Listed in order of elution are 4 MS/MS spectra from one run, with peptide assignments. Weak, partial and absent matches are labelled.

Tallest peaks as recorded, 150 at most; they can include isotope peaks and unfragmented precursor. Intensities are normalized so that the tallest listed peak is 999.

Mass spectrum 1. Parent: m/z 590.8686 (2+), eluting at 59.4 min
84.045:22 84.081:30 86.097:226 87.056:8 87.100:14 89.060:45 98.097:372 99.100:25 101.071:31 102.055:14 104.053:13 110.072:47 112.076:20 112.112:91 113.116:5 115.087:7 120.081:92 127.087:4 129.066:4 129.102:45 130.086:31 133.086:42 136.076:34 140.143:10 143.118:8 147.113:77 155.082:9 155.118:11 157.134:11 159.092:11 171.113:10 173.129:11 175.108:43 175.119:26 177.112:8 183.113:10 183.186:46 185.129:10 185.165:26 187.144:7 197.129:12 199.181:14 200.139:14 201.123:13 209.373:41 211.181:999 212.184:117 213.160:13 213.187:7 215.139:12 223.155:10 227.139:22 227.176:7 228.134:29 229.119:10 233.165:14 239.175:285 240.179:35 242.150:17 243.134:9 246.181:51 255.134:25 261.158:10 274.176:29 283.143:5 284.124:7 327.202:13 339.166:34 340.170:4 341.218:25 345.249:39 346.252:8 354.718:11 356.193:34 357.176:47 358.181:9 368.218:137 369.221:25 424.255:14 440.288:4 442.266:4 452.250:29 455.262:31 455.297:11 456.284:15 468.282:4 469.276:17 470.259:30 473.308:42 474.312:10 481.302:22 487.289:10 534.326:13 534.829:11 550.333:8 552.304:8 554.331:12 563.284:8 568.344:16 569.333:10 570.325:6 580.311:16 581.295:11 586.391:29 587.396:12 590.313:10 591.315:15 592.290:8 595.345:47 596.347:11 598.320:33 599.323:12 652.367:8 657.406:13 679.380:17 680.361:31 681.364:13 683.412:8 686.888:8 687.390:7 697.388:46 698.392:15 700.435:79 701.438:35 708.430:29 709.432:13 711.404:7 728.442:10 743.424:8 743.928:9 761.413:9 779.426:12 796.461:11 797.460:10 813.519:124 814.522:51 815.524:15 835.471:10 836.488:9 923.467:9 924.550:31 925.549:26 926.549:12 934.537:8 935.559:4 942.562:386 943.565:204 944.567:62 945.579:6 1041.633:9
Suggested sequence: [+26.0157]-LVELNLQVVK
P(correct): 0.80
Competing matches: none close
Ion assignments: Imm-E-H2O 84.05, Imm-K-NH3 84.08, Imm-L/I 86.10, Imm-N 87.06, Imm-L/I+i 87.10, Imm-Q 101.07, Imm-E 102.06, a1 112.11, a1+i 113.12, y1-H2O 129.10, y1-NH3 130.09, y1 147.11, int(LN-CO) 200.14, int(VE-CO) 201.12, a2 211.18, a2+i 212.18, a2+2i 213.19, int(EL-CO) 215.14, int(LN) 228.13, int(VE) 229.12, b2 239.18, b2+i 240.18, int(LQ) 242.15, int(EL) 243.13, y2 246.18, int(QVV) 327.20, int(ELN-H2O) 339.17, int(ELN-H2O)+i 340.17, int(LNL) 341.22, y3 345.25, y3+i 346.25, int(NLQ) 356.19, int(ELN) 357.18, int(ELN)+i 358.18, b3 368.22, b3+i 369.22, int(LQVV) 440.29, int(NLQV) 455.26, y4-H2O 455.30, y4-NH3 456.28, int(LNLQ) 469.28, int(ELNL) 470.26, y4 473.31, y4+i 474.31, b4 481.30, y5 586.39, y5+i 587.40, b5 595.35, b5+i 596.35, y6-NH3 683.41, y6 700.44, y6+i 701.44, b6 708.43, b6+i 709.43, y7 813.52, y7+i 814.52, y7+2i 815.52, b7 836.49, y8-H2O 924.55, y8-H2O+i 925.55, y8-H2O+2i 926.55, b8 935.56, y8 942.56, y8+i 943.57, y8+2i 944.57, y8+3i 945.58, y9 1041.63

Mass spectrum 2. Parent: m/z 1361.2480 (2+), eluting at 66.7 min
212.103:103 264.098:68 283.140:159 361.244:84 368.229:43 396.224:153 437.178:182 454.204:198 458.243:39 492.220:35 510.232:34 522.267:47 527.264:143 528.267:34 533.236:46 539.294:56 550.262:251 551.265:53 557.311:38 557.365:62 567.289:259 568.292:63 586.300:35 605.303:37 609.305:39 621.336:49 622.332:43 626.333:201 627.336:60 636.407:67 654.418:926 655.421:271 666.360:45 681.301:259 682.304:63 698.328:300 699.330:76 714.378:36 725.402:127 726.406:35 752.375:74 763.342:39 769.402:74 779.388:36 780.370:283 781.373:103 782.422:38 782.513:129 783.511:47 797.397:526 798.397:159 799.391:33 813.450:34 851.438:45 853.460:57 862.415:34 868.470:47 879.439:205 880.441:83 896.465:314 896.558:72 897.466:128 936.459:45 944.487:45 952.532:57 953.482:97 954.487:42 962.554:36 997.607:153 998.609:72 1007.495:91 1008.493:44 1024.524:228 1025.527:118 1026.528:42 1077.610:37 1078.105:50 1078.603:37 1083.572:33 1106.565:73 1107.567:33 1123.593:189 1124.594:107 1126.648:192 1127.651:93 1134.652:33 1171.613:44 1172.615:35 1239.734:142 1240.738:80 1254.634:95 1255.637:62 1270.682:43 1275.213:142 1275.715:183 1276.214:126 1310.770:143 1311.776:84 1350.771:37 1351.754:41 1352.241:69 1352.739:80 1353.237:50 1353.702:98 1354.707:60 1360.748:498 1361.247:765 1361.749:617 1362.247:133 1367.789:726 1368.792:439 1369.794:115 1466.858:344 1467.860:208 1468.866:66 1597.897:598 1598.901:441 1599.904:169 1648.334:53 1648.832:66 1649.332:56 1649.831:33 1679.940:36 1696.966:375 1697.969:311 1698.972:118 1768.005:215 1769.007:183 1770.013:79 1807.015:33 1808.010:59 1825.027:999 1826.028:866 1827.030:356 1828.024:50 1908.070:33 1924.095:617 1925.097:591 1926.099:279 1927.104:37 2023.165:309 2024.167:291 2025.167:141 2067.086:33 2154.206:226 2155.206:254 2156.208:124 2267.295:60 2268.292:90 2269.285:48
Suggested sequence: GNPNALMVVGAVMVGAIETNKPPVTLK picked at isotope +1
P(correct): 0.99
Competing matches: none close
Matched intensity: 92%
Ion assignments: int(NP) 212.10, int(PNA) 283.14, y3 361.24, int(PNAL) 396.22, b5-NH3 437.18, b5 454.20, int(PNALM) 527.26, int(PNALM)+i 528.27, a6 539.29, b6-NH3 550.26, b6-NH3+i 551.27, y5 557.37, b6 567.29, b6+i 568.29, int(PNALMV) 626.33, int(PNALMV)+i 627.34, y6-H2O 636.41, y6 654.42, y6+i 655.42, b7-NH3 681.30, b7-NH3+i 682.30, b7 698.33, b7+i 699.33, a8 769.40, b8-H2O 779.39, b8-NH3 780.37, b8-NH3+i 781.37, y7 782.51, y7+i 783.51, b8 797.40, b8+i 798.40, a9 868.47, b9-NH3 879.44, b9-NH3+i 880.44, b9 896.47, y8 896.56, b9+i 897.47, b10-NH3 936.46, b10 953.48, b10+i 954.49, y19(2+) 962.55, y9 997.61, y9+i 998.61, b11-NH3 1007.50, b11-NH3+i 1008.49, b11 1024.52, b11+i 1025.53, b11+2i 1026.53, y21(2+) 1077.61, y21(2+)+i 1078.11, y21(2+)+2i 1078.60, b12-NH3 1106.57, b12-NH3+i 1107.57, b12 1123.59, b12+i 1124.59, y10 1126.65, y10+i 1127.65, b24-H2O(2+) 1171.61, y11 1239.73, y11+i 1240.74, b13 1254.63, b13+i 1255.64, y25(2+) 1275.21, y25(2+)+i 1275.72, y25(2+)+2i 1276.21, y12 1310.77, y12+i 1311.78, y13-NH3 1350.77, b14 1353.70, b14+i 1354.71, parent(2+) 1360.75, parent(2+)+i 1361.25, parent(2+)+2i 1361.75, parent(2+)+3i 1362.25, y13 1367.79, y13+i 1368.79, y13+2i 1369.79, y14 1466.86, y14+i 1467.86, y14+2i 1468.87, y15 1597.90, y15+i 1598.90, y15+2i 1599.90, y16-NH3 1679.94, y16 1696.97, y16+i 1697.97, y16+2i 1698.97, y17 1768.01, y17+i 1769.01, y17+2i 1770.01, y18-H2O 1807.02, y18-NH3 1808.01, y18 1825.03, y18+i 1826.03, y18+2i 1827.03, y18+3i 1828.02, y19 1924.10, y19+i 1925.10, y19+2i 1926.10, y19+3i 1927.10, y20 2023.17, y20+i 2024.17, y20+2i 2025.17, b21 2067.09, y21 2154.21, y21+i 2155.21, y21+2i 2156.21, y22 2267.30, y22+i 2268.29, y22+2i 2269.29

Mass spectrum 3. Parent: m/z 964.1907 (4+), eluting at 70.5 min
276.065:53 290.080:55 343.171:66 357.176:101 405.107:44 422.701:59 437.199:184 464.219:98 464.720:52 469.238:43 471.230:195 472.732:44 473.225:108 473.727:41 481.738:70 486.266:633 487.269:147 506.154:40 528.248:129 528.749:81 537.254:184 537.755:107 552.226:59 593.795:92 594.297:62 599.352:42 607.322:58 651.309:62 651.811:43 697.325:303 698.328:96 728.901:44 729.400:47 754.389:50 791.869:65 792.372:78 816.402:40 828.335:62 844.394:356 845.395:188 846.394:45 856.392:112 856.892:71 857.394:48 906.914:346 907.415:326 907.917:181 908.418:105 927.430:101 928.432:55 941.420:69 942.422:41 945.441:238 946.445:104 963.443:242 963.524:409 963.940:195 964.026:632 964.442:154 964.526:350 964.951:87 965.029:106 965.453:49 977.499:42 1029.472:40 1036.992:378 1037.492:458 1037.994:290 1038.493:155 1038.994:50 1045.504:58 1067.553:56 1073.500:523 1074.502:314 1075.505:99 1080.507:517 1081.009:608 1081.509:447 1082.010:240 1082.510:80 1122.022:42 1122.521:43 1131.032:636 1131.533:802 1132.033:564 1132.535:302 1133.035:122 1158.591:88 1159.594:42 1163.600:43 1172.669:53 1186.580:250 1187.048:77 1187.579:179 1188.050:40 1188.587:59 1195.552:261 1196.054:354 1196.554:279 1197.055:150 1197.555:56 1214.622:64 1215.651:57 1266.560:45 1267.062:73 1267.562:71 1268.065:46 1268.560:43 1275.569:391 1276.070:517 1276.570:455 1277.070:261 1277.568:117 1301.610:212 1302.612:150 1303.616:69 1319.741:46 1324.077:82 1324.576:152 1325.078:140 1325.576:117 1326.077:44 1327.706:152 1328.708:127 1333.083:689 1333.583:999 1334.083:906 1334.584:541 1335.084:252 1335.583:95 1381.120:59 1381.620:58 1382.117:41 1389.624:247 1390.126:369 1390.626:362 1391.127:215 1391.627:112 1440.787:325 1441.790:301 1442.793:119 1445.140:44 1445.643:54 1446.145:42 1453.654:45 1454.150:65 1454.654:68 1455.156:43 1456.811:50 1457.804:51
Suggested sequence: ADRQPEFTQIDC[+57.0215]ETSFLTEQEIRDLFEDMMR picked at isotope +3
P(correct): 0.99
Competing matches: none close
Matched intensity: 78%
Ion assignments: int(DC[+57.0215]) 276.07, int(C[+57.0215]E) 290.08, b3 343.17, int(QID) 357.18, int(DC[+57.0215]E) 405.11, b7(2+) 422.70, y3 437.20, b8-H2O(2+) 464.22, b8-H2O(2+)+i 464.72, b4 471.23, b8(2+) 473.23, b8(2+)+i 473.73, int(DC[+57.0215]ET) 506.15, y12(3+) 528.25, b9(2+) 537.25, b9(2+)+i 537.76, y4 552.23, b10(2+) 593.80, b10(2+)+i 594.30, b11(2+) 651.31, b11(2+)+i 651.81, b6 697.33, b6+i 698.33, y12(2+) 791.87, y12(2+)+i 792.37, a7 816.40, y6 828.34, b7 844.39, b7+i 845.40, b7+2i 846.39, y13(2+) 856.39, y13(2+)+i 856.89, y13(2+)+2i 857.39, y14(2+) 906.91, y14(2+)+i 907.42, y14(2+)+2i 907.92, y14(2+)+3i 908.42, b8-H2O 927.43, b8-H2O+i 928.43, y7 941.42, y7+i 942.42, b8 945.44, b8+i 946.45, parent(4+) 963.44, y16(2+) 1036.99, y16(2+)+i 1037.49, y16(2+)+2i 1037.99, y16(2+)+3i 1038.49, a9 1045.50, b9 1073.50, b9+i 1074.50, b9+2i 1075.51, y17(2+) 1080.51, y17(2+)+i 1081.01, y17(2+)+2i 1081.51, y17(2+)+3i 1082.01, y18-H2O(2+) 1122.02, y18-H2O(2+)+i 1122.52, y18(2+) 1131.03, y18(2+)+i 1131.53, y18(2+)+2i 1132.03, y18(2+)+3i 1132.54, a10 1158.59, a10+i 1159.59, b10 1186.58, y19-NH3(2+) 1187.05, b10+i 1187.58, b10+2i 1188.59, y19(2+) 1195.55, y19(2+)+i 1196.05, y19(2+)+2i 1196.55, y19(2+)+3i 1197.06, y20-H2O(2+) 1266.56, y20-H2O(2+)+i 1267.06, y20-H2O(2+)+2i 1267.56, y20-H2O(2+)+3i 1268.07, y20(2+) 1275.57, y20(2+)+i 1276.07, y20(2+)+2i 1276.57, y20(2+)+3i 1277.07, b11 1301.61, b11+i 1302.61, b11+2i 1303.62, y21-H2O(2+) 1324.08, y21-NH3(2+) 1324.58, y21-NH3(2+)+i 1325.08, y21-NH3(2+)+2i 1325.58, y21-NH3(2+)+3i 1326.08, y21(2+) 1333.08, y21(2+)+i 1333.58, y21(2+)+2i 1334.08, y21(2+)+3i 1334.58, y22(2+) 1389.62, y22(2+)+i 1390.13, y22(2+)+2i 1390.63, y22(2+)+3i 1391.13, y23-NH3(2+) 1445.14, y23-NH3(2+)+i 1445.64, y23-NH3(2+)+2i 1446.15, y23(2+) 1453.65, y23(2+)+i 1454.15, y23(2+)+2i 1454.65, y23(2+)+3i 1455.16

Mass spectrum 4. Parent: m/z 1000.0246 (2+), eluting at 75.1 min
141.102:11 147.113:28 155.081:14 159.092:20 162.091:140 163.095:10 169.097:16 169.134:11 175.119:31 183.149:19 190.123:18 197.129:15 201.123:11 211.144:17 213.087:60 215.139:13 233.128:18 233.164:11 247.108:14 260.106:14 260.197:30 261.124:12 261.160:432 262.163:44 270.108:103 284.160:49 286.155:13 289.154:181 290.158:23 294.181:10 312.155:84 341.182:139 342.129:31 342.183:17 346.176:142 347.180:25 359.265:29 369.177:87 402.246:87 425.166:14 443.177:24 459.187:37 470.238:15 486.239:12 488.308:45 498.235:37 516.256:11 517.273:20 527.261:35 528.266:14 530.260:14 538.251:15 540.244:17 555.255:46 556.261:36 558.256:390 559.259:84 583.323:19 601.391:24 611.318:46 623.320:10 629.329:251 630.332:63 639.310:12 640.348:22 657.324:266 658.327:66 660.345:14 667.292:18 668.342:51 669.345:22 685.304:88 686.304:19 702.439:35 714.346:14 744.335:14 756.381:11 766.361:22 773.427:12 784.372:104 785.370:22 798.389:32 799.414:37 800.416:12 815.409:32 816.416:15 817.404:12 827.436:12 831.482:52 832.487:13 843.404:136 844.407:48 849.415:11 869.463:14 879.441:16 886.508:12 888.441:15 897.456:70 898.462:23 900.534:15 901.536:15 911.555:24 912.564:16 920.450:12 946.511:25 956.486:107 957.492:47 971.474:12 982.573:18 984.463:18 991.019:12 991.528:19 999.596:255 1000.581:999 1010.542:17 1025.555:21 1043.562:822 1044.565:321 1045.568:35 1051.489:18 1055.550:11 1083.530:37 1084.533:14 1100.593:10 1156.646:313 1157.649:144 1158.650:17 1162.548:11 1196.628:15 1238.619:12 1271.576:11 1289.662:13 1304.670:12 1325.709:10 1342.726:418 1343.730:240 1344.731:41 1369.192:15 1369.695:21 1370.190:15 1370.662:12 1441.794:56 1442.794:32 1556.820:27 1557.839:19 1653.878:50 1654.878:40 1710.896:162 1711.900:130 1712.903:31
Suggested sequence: [+26.0157]-VYGPDVWLPDETLEVLK
P(correct): 0.90
Competing matches: none close
Matched intensity: 67%
Ion assignments: y1 147.11, int(GP) 155.08, Imm-W 159.09, int(LP-CO) 183.15, int(TL-H2O) 197.13, int(LP) 211.14, int(PD) 213.09, int(TL) 215.14, y2 260.20, a2 261.16, a2+i 262.16, int(GPD) 270.11, int(VW) 286.16, b2 289.15, b2+i 290.16, int(PDV) 312.16, int(PDE) 342.13, b3 346.18, b3+i 347.18, y3 359.27, int(GPDV) 369.18, int(PDET) 443.18, y4 488.31, int(PDVW) 498.24, a5 530.26, b5-H2O 540.24, int(PDETL) 556.26, b5 558.26, b5+i 559.26, y5 601.39, int(PDVWL) 611.32, a6 629.33, a6+i 630.33, b6-H2O 639.31, b6 657.32, b6+i 658.33, int(PDETLE) 685.30, int(PDETLE)+i 686.30, y6 702.44, a7 815.41, a7+i 816.42, y14(2+) 827.44, y7 831.48, y7+i 832.49, b7 843.40, b7+i 844.41, y8 946.51, b8 956.49, b8+i 957.49, parent-H2O(2+) 991.02, parent-H2O(2+)+i 991.53, y9-H2O 1025.56, y9 1043.56, y9+i 1044.57, y9+2i 1045.57, y10 1156.65, y10+i 1157.65, y10+2i 1158.65, y11-NH3 1325.71, y11 1342.73, y11+i 1343.73, y11+2i 1344.73, y12 1441.79, y12+i 1442.79, y13 1556.82, y14 1653.88, y14+i 1654.88, y15 1710.90, y15+i 1711.90, y15+2i 1712.90

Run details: Sample source (organism): Cupriavidus necator H16. Digestion protease: trypsin. Instrument used: Q Exactive HF. Fragmentation used: HCD.